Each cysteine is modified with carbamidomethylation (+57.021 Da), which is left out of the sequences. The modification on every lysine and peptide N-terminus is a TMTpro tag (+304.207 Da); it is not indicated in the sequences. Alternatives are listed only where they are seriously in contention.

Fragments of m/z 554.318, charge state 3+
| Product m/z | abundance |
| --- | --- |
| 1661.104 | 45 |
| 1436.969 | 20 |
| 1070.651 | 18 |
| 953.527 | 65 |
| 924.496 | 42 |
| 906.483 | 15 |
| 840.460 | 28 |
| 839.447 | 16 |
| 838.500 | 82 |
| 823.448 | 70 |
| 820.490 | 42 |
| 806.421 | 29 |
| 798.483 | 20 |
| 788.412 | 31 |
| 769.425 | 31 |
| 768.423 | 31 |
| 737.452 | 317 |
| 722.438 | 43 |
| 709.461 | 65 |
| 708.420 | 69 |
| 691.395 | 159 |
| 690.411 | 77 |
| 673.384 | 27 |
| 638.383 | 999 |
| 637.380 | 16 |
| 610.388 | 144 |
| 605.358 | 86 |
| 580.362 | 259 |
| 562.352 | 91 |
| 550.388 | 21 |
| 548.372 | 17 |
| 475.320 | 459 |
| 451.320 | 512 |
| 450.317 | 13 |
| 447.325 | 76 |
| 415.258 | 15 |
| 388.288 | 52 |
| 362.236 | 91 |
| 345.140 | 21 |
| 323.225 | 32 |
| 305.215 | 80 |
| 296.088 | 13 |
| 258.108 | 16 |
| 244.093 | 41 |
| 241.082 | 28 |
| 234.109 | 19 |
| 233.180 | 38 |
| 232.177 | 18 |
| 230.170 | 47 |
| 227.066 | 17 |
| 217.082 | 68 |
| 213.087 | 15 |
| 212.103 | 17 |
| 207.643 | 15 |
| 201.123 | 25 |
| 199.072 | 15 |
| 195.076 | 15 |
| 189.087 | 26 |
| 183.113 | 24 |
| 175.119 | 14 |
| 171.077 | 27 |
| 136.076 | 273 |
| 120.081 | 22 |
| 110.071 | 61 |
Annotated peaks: 136.076 -> imm(Y) | 183.113 -> int. VT-H2O | 189.087 -> int. TD-CO | 199.072 -> int. TD-H2O | 201.123 -> int. VT | 217.082 -> int. TD | 244.093 -> int. DQ | 258.108 -> int. QE | 305.215 -> intact tag | 345.140 -> int. TDQ | 362.236 -> b1 | 447.325 -> a2 | 451.320 -> y1 | 475.320 -> b2 | 562.352 -> y2-H2O | 580.362 -> y2 | 610.388 -> a3 | 638.383 -> b3 | 690.411 -> y3-H2O | 691.395 -> y3-NH3 | 708.420 -> y3 | 709.461 -> a4 | 737.452 -> b4 | 806.421 -> y4-NH3 | 820.490 -> b5-H2O | 823.448 -> y4 | 838.500 -> b5 | 906.483 -> y5-H2O | 924.496 -> y5 | 953.527 -> b6
Plausible peptides:
* GLYVTDQEK (confident)
Mods: only the fixed ones
Chemical formula: C62[13C]14H123N13[15N]4O23
Matched intensity: 82%
Bond coverage: 8 of 8
Neutral mass: 1659.932 Da

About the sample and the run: Taxonomy: Rattus norvegicus. Sample details: material: hippocampus; time: aged (70 weeks old at start); tmt mix: ethanol gavage and water gavage rats; fraction: 3. The proteins had been digested by trypsin. Run on Q Exactive HF.